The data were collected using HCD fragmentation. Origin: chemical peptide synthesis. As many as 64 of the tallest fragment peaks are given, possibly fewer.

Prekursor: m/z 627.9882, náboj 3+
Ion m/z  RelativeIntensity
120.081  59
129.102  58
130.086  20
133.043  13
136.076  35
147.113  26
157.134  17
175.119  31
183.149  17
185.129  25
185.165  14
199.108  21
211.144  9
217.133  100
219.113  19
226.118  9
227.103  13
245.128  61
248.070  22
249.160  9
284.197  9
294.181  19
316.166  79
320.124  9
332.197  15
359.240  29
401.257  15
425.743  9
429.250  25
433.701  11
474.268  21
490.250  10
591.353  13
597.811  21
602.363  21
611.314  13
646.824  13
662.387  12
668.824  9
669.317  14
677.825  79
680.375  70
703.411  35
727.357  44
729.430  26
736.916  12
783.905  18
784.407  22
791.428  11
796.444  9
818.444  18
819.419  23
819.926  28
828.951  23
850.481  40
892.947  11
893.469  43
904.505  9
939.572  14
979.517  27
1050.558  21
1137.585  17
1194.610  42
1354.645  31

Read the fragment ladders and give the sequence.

A precursor at m/z 627.9882 with charge 3+ means a neutral mass of 1880.943 Da.

Starting from water plus a proton (19.018), the y series reads from the C-terminus:
y1 175.119: +156.101 = R
y3 359.240: +184.121 = a gap, perhaps A + L/I
y4 474.268: +115.028 = D
y5 602.363: +128.095 = K
y6 703.411: +101.048 = T
y7 850.481: +147.070 = F
y8 979.517: +129.036 = E
y9 1050.558: +71.041 = A
y10 1137.585: +87.027 = S
y11 1194.610: +57.025 = G
y12 1354.645: +160.035 = C(+57.02)
The whole peptide (MH+) lies 527.31 above the last y ion, matching an unresolved gap

b ions read from the N-terminal end; the starting point is a proton (1.007):
b2 245.128: +244.121 = a gap, perhaps F + P, or L/I + M
b3 316.166: +71.038 = A
b4 429.250: +113.084 = L/I

Given the precursor mass, the b ion at 429.250 and the y ion at 1354.645 break bonds that are 99.06 apart: V

Putting the steps together: <gap 244.121>ALVC[Carbamidomethyl]GSAEFTKD<gap 184.121>R. This is not a full sequence. I and L are not distinguished.

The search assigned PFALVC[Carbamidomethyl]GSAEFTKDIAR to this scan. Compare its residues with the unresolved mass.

244.121 Da is PF, whose residues add up to 244.121.
184.121 Da is IA, whose residues add up to 184.121.
The peptide's calculated mass is 1880.945 Da.

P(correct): 99%
Assignments: y1 = 175.119, y3 = 359.240, y4 = 474.268, y5 = 602.363, y6 = 703.411, y7 = 850.481, y7^2 = 425.743, y8 = 979.517, y9 = 1050.558, y10 = 1137.585, y11 = 1194.610, y11^2 = 597.811, y12 = 1354.645, y12^2 = 677.825, y13^2 = 727.357, y14^2 = 783.905, y15^2 = 819.419, y16^2 = 892.947, b2 = 245.128, b3 = 316.166, b4 = 429.250, y12-18^2 = 668.824, y12-17^2 = 669.317, a2 = 217.133, a4 = 401.257, int(AL-28) = 157.134, int(AL) = 185.129, int(FA) = 219.113, int(ALV) = 284.197, int(FAL) = 332.197, imm. F = 120.081, imm. C(cam) = 133.043, y14^2 13C = 784.407, y15^2 13C = 819.926